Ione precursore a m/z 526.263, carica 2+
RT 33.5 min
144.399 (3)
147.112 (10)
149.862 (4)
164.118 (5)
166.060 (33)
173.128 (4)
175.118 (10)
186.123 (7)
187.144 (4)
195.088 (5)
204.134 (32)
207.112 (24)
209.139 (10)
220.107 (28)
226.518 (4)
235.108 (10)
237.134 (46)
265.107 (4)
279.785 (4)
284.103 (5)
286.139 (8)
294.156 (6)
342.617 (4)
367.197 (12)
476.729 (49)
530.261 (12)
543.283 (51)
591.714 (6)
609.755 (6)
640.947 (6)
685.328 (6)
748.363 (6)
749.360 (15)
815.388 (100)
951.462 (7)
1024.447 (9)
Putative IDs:
1) VHGLDYYGK (very high)
Modified residues: none
Matched intensity: 55%
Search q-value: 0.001
Measured neutral mass: 1050.511 Da
Order not shown by the fragments: L4-D5
Peak assignments:
- y7+, 815.388
- y8++, 476.729
- b2+, 237.134
- y2+, 204.134
- y3+, 367.197
- y4+, 530.261
- y1+, 147.112
- a2+, 209.139
- internal GLD, 286.139
- y2-H2O+, 186.123
- b6+, 685.328
- b3+, 294.156
- internal HG, 195.088

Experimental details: The origin of the sample is Arabidopsis thaliana. Cleavage enzyme: trypsin.